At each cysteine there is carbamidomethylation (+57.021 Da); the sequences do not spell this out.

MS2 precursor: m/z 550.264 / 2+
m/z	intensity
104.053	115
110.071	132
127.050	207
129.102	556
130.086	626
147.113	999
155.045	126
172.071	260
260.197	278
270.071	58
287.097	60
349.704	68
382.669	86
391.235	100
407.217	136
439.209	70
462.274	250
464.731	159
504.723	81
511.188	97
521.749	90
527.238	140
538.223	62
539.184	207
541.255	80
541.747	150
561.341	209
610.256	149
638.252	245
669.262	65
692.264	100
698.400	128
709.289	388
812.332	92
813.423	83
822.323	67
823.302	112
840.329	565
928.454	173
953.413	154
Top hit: GNDDHVAMIK [high]
Chemical formula: C45H74N14O16S
Calculated mass: 1098.5128 Da
Explained intensity: 92%
Protein match: 14-3-3 domain-containing protein (AXG93_1130s1190, A0A176VJA6)
Neutral mass: 1098.513 Da
Order taken from the database: none
Matched peaks: {"104.053": "imm. M", "110.071": "imm. H", "129.102": "y1-18", "130.086": "y1-17", "147.113": "y1", "155.045": "b2-17", "172.071": "b2", "260.197": "y2", "270.071": "b3-17", "287.097": "b3", "349.704": "y6^2+", "391.235": "y3", "407.217": "y7^2+", "439.209": "int(HVAM)", "462.274": "y4", "464.731": "y8^2+", "511.188": "a5", "521.749": "y9^2+", "539.184": "b5", "541.255": "precursor-18^2+", "541.747": "precursor-17^2+", "561.341": "y5", "610.256": "a6", "638.252": "b6", "692.264": "b7-17", "698.400": "y6", "709.289": "b7", "812.332": "a8", "813.423": "y7", "822.323": "b8-18", "823.302": "b8-17", "840.329": "b8", "928.454": "y8", "953.413": "b9"}

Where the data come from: The sample under study is from Marchantia polymorpha. The sample: run type: fraction series; material: thallus with rhizoids; pooled conditions: Tak-1, Tak-2, Mpfer-1, Mpmri-1; extract: strong cation exchange fractionation; fraction: SCX fraction 6. Protein cleavage by trypsin. Spectra were recorded on Q Exactive Plus using HCD fragmentation.